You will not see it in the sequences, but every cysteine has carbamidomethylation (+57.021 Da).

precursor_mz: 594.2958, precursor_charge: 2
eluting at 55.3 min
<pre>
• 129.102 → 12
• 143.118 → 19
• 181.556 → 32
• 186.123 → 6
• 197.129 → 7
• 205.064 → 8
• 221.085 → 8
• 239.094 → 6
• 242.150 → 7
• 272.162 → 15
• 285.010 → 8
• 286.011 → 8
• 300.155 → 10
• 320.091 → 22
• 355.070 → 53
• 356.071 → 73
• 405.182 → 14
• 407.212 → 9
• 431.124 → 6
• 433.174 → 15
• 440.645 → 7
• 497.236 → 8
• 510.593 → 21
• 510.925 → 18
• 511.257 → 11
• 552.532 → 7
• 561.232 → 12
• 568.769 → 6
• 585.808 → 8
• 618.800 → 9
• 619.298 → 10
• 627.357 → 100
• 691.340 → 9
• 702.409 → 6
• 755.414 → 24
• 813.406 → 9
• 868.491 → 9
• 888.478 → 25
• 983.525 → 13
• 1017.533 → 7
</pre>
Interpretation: GM(ox)DLQPGNALR (0.90)
PTMs: oxidation on M2
Monoisotopic mass: 1186.5765 Da
Error: +0.5 ppm
Matched intensity: 34%
Bonds covered: 4 of 10
Protein's organism: Mus musculus
Neutral mass: 1186.577 Da
Residues whose order the peaks leave open: G1-M2, P6-R11
Peaks accounted for:
205.064 → b2
320.091 → b3
405.182 → a4
433.174 → b4
497.236 → b5-CH4SO
561.232 → b5
627.357 → y6
755.414 → y7
868.491 → y8
983.525 → y9

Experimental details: The sample is from Mus musculus. Sample details: strain: immortalized bone-marrow-derived macrophages (iBMDM); material: cells; genotype: wild type; treatment: Pam3CSK4 priming then transfected Kdo2-lipid A (double stimulation); time: 6 h priming then 24 h transfection. Proteolysis was carried out with trypsin. The instrument was LTQ Orbitrap Elite, and the fragmentation method was HCD.